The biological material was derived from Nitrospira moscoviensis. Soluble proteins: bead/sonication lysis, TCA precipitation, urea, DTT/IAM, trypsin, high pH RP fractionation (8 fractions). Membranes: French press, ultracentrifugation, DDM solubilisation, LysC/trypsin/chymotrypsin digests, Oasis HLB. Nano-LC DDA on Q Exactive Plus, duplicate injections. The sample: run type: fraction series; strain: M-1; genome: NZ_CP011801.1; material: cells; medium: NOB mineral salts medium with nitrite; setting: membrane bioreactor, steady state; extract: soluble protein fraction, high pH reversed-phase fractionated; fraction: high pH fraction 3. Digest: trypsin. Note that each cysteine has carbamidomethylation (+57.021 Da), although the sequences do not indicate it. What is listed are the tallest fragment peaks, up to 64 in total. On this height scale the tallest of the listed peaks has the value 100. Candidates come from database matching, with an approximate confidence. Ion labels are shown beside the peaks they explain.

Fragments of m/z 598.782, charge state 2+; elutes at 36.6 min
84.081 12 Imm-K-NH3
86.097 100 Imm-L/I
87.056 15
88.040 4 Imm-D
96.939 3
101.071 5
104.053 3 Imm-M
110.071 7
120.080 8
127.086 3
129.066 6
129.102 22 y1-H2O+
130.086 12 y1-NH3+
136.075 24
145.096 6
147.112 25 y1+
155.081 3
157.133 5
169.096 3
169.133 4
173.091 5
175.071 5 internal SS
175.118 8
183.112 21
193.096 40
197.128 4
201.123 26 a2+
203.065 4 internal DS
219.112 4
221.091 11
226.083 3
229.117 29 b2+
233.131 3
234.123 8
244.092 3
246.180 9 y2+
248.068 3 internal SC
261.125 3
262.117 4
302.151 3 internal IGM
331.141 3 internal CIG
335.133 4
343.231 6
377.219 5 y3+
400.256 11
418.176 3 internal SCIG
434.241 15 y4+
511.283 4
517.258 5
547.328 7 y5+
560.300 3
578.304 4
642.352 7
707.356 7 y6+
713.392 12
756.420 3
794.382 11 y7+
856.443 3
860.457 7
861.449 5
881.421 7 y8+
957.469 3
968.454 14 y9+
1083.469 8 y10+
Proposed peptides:
#1 LDSSSCIGMVK	high
Matched intensity: 54%
Bond coverage: 10 of 10
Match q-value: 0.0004
From protein: Phosphoribosylglycinamide formyltransferase (purN, A0A0K2G999)
Taxon: Nitrospira moscoviensis
Order not fixed by the main ion series: none
Likely co-fragmented peptide: GYNFANQGPVK, charge 2, m/z 597.80; its peaks: b2+ 221.091, b3+ 335.133, y3+ 343.231, y4+ 400.256, y6+ 642.352, y7+ 713.392, y8+ 860.457